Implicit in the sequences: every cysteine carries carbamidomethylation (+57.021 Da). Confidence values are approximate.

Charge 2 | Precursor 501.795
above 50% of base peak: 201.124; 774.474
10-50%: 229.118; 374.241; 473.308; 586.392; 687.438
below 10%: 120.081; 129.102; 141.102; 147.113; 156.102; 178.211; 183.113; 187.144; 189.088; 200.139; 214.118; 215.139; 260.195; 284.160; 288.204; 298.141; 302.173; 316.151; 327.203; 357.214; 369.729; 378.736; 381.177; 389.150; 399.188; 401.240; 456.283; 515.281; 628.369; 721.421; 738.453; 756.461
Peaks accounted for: 201.124 a2 | 774.474 y7 | 229.118 b2 | 473.308 y4 | 687.438 y6 | 586.392 y5 | 374.241 y3 | 260.195 y2 | 284.160 internal LST-18 | 302.173 internal LST | 147.113 y1 | 756.461 y7-18 | 327.203 internal IVN | 357.214 y3-17 | 298.141 b3-18 | 129.102 y1-18 | 399.188 b4-18 | 378.736 y7-18^2 | 215.139 internal TI | 214.118 internal VN | 401.240 internal STIV | 316.151 b3 | 189.088 internal ST | 456.283 y4-17 | 187.144 internal TI-28
Putative peptide: DLSTIVNLK - secure
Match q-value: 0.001 | Protein match: xanthine dehydrogenase (LOC113497732, A0A7E5VYN6) | Position in protein: 268-276 | Observed mass: 1001.575 Da | Order not shown by the fragments: D1-L2

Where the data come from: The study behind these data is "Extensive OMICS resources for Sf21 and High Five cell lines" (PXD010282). Species listed for the study: Spodoptera frugiperda and Trichoplusia ni. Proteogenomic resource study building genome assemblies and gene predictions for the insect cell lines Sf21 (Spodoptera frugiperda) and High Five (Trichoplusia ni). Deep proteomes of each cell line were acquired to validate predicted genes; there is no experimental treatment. Conditions of this sample: strain: High Five; material: cells; extract: tryptic peptides, high pH reversed-phase prefractionated; method: MaxQuant Andromeda peak list, HCD FTMS. The protease used was trypsin. Processing: isotope clusters collapsed and converted to charge 1; other peaks left as measured.